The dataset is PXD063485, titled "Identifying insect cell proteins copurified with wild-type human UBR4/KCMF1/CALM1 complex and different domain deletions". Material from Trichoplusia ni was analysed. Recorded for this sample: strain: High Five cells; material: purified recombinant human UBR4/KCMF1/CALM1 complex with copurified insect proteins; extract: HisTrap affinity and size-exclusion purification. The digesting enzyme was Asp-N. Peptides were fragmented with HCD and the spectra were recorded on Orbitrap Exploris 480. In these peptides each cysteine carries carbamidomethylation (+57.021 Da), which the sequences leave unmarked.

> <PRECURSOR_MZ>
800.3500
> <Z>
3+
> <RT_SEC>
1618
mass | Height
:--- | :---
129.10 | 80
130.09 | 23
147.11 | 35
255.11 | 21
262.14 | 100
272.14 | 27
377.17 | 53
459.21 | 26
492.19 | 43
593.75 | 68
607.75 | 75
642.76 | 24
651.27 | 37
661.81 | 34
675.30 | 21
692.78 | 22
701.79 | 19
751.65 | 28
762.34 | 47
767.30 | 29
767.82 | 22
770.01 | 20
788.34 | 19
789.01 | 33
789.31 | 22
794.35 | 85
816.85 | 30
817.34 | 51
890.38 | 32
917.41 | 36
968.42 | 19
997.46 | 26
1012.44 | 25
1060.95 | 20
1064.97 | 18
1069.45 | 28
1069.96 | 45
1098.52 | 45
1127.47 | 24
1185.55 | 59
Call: DRHYCGKCHSTMVFKDDDK
Assignment confidence: high, 99%
Modifications: only the fixed ones; Molecular formula: C99H151N31O33S3; Precursor mass error: +1.2 ppm; Intensity explained: 75%; Bonds covered: 13 of 18; Neutral mass: 2398.028 Da; Order not shown by the fragments: D1-R2, H3-G6, M12-V13
Identified fragments: y2 = 262.14 | prec-H2O^3 = 794.35 | y1-H2O = 129.10 | b9^2 = 607.75 | y10 = 1185.55 | y3 = 377.17 | b13^2 13C = 817.34 | b17^2 13C = 1069.96 | y9 = 1098.52 | y4 = 492.19 | b10^2 = 651.27 | b7 = 917.41 | y1 = 147.11 | y11^2 = 661.81 | b14^2 = 890.38 | b13^2 = 816.85 | b17^2 = 1069.45 | b2 = 272.14 | b7^2 = 459.21 | y8 = 997.46 | b10-NH3^2 = 642.76 | y1-NH3 = 130.09 | b11-H2O^2 = 692.78 | b6 = 789.31 | b2-NH3 = 255.11 | b17-NH3^2 = 1060.95 | b11^2 = 701.79